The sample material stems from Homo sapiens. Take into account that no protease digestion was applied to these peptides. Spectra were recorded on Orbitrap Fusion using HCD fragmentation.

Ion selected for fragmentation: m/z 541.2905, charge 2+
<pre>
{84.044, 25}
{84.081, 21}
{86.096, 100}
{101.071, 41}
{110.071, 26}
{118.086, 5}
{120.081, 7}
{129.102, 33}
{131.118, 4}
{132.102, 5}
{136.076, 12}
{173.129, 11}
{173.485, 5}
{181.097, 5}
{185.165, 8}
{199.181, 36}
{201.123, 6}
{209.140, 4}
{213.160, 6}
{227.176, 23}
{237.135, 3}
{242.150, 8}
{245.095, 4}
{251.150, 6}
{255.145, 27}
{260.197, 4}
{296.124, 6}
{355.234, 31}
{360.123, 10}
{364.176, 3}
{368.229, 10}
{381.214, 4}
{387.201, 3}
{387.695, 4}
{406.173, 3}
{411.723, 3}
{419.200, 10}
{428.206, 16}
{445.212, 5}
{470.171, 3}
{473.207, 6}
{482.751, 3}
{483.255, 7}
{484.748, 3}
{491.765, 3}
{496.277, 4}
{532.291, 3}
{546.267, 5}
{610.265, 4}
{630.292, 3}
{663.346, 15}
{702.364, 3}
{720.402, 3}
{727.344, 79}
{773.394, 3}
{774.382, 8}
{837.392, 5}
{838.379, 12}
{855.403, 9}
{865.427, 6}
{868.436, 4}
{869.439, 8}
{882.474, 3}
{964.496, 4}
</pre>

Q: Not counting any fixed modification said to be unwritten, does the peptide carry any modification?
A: Yes, it has oxidation on M5.

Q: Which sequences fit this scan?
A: ILQPM[Oxidation]DIHV
Confidence in the match: firm, 99%
Alternative assignments: none

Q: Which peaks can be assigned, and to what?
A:
y1	118.086
y2	255.145
y3	368.229
y4	483.255
y5	630.292
y6	727.344
y6++	364.176
y7	855.403
y7++	428.206
y8++	484.748
b2	227.176
b3	355.234
b8	964.496
b8++	482.751
y2-H2O	237.135
y6-CH4SO	663.346
y7-H2O	837.392
y7-NH3	838.379
y7-H2O++	419.200
a2	199.181
LQ internal	242.150
PM[Oxidation] internal	245.095
IH internal	251.150
PM[Oxidation]D internal	360.123
PM[Oxidation]DI internal	473.207
PM[Oxidation]DIH internal	610.265
immonium Q-NH3	84.044
immonium L/I	86.096
immonium Q	101.071
immonium H	110.071